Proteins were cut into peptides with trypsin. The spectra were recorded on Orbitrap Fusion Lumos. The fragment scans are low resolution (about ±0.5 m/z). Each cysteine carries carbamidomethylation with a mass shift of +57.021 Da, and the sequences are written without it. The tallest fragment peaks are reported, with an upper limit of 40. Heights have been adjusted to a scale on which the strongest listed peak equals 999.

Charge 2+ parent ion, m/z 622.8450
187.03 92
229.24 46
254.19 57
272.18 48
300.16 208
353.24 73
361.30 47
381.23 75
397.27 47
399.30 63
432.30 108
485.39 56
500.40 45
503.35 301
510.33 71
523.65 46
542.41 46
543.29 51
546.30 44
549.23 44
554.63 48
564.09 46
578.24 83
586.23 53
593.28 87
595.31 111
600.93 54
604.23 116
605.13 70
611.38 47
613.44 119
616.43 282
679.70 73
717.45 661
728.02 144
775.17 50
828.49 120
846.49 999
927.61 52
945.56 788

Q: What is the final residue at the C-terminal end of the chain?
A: Arginine, i.e. R.

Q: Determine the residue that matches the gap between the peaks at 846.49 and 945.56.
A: Difference 99.07, in line with valine (V) (residue mass 99.07).

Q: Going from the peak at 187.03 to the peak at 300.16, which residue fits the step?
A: Gap: 113.13 | Match: leucine or isoleucine (L/I) | Residue mass: 113.08

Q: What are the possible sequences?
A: {"EGIVETIAAVSR": "secure"}

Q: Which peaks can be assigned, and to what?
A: 187.03 (b2), 272.18 (a3), 300.16 (b3), 361.30 (y3), 381.23 (b4-H2O), 399.30 (b4), 432.30 (y4), 485.39 (y5-H2O), 500.40 (a5), 503.35 (y5), 510.33 (b5-H2O), 611.38 (b6-H2O), 616.43 (y6), 717.45 (y7), 828.49 (y8-H2O), 846.49 (y8), 927.61 (y9-H2O), 945.56 (y9)